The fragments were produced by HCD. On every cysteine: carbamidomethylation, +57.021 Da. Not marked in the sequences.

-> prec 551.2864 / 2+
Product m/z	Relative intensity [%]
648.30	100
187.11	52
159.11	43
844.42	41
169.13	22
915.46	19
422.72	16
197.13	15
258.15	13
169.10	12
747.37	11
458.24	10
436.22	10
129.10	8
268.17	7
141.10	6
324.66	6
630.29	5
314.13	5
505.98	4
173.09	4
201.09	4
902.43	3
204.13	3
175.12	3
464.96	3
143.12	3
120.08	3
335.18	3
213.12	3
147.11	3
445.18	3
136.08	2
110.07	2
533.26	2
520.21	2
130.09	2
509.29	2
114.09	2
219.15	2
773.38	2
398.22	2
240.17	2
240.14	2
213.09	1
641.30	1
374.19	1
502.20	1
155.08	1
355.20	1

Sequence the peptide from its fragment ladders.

The precursor at m/z 551.2864, charge 2+, has a neutral mass of 1100.558 Da.

In the y series, reading runs from the C-terminus and begins at water plus a proton (19.018):
y1 147.11: +128.09 = K
y2 204.13: +57.02 = G
y3 335.18: +131.05 = M
y4 436.22: +101.04 = T
y6 648.30: +212.08 = possibly D + P (order not shown)
y7 747.37: +99.07 = V
y8 844.42: +97.05 = P
y9 915.46: +71.04 = A
From the end of the y ladder to the whole peptide (MH+): 186.11 = possibly S + V (order not shown)

b fragments, read from the N-terminus, starting with one proton (1.007):
b2 187.11: +186.10 = possibly S + V (order not shown)
b3 258.15: +71.04 = A
b4 355.20: +97.05 = P

Sequence with mass gaps: <gap 186.10>APV<gap 212.08>TMGK.

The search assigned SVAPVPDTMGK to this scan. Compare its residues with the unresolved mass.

186.10: SV, 186.100 by calculation
212.08: PD, 212.080 by calculation
Peptide mass: 1100.554 Da (calculated).

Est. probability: 0.99
Interpreted peaks:
129.10,y1-H2O
130.09,y1-NH3
147.11,y1
159.11,a2
169.10,b2-H2O
169.13,internal PV-CO
187.11,b2
197.13,internal PV
204.13,y2
213.09,internal PD
240.14,b3-H2O
258.15,b3
268.17,internal VAP
314.13,internal PDT
324.66,y6++
335.18,y3
355.20,b4
374.19,y7++
422.72,y8++
436.22,y4
445.18,internal PDTM
458.24,y9++
502.20,internal PDTMG
630.29,y6-H2O
641.30,internal PVPDTM
648.30,y6
747.37,y7
844.42,y8
915.46,y9